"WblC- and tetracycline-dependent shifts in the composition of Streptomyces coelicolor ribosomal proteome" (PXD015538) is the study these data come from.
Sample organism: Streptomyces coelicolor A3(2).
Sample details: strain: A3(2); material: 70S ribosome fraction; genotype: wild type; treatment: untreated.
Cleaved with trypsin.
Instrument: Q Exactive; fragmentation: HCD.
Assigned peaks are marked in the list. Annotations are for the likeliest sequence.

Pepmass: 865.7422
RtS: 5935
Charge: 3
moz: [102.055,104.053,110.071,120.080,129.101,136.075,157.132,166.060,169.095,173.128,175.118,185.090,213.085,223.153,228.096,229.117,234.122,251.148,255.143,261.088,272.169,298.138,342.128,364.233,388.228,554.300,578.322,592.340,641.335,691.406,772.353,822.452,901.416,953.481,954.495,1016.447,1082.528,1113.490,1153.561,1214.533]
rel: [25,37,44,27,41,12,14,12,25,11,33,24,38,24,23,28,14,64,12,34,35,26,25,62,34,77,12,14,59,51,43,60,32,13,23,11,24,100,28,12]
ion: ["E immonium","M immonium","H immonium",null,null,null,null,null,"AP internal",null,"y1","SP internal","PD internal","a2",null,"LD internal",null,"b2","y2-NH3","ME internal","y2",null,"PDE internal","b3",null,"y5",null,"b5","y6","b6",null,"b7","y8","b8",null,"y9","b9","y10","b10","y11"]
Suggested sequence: LHILDVMMEAIDTPDEMSPNAPR (confidence 99%)
Mods: none
Elemental formula: C110H179N29O37S3
Error: -5.0 ppm
Cleavages seen: 16 of 22
Taxon: Streptomyces coelicolor